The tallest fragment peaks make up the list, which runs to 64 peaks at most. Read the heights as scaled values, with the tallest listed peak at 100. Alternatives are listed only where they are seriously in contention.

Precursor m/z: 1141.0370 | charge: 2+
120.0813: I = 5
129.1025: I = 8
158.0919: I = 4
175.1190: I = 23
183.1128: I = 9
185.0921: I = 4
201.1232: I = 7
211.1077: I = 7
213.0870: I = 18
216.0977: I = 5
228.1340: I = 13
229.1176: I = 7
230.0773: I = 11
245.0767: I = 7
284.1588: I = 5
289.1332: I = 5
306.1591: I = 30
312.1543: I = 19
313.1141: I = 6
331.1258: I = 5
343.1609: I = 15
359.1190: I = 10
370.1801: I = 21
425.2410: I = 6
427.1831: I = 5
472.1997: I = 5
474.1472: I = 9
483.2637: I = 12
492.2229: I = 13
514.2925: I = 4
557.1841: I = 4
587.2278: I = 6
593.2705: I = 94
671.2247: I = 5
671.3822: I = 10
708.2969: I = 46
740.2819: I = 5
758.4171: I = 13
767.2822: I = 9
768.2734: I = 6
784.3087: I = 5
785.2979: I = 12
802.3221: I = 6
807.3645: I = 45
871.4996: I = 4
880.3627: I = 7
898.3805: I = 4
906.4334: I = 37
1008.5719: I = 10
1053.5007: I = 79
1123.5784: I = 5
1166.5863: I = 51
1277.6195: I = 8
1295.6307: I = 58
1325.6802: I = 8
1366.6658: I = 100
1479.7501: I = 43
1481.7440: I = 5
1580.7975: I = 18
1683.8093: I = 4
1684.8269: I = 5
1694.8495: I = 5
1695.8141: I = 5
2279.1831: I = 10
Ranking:
1. LNDEDNTLAEIFVVDTGEMR (secure)
Molecular formula: C96H153N25O37S | Mass error: +0.6 ppm | Explained intensity: 77% | Bonds covered: 17 of 19 | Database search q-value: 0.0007 | Order not fixed by the main ion series: L1-N2, G17-E18
Peak identities: 120.0813 [immonium F] | 158.0919 [y1-NH3] | 175.1190 [y1] | 211.1077 [b2-NH3] | 216.0977 [int NT] | 228.1340 [b2] | 230.0773 [int ND] | 245.0767 [int DE] | 289.1332 [y2-NH3] | 306.1591 [y2] | 313.1141 [int DNT-H2O] | 331.1258 [int DNT] | 343.1609 [b3] | 359.1190 [int NDE] | 472.1997 [b4] | 474.1472 [int NDED] | 492.2229 [y4] | 587.2278 [b5] | 593.2705 [y5] | 708.2969 [y6] | 784.3087 [b7-H2O] | 785.2979 [b7-NH3] | 802.3221 [b7] | 807.3645 [y7] | 898.3805 [b8-NH3] | 906.4334 [y8] | 1053.5007 [y9] | 1166.5863 [y10] | 1277.6195 [y11-H2O] | 1295.6307 [y11] | 1366.6658 [y12] | 1479.7501 [y13] | 1580.7975 [y14] | 1694.8495 [y15]

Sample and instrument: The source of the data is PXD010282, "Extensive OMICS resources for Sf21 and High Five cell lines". Species in the dataset: Spodoptera frugiperda and Trichoplusia ni. The sample: strain: Sf21; material: cells; extract: tryptic peptides, high pH reversed-phase prefractionated; method: MaxQuant Andromeda peak list, HCD FTMS. enzyme=trypsin. Peaks come from MaxQuant's processed lists, in which most multiply charged fragments are given as 1+.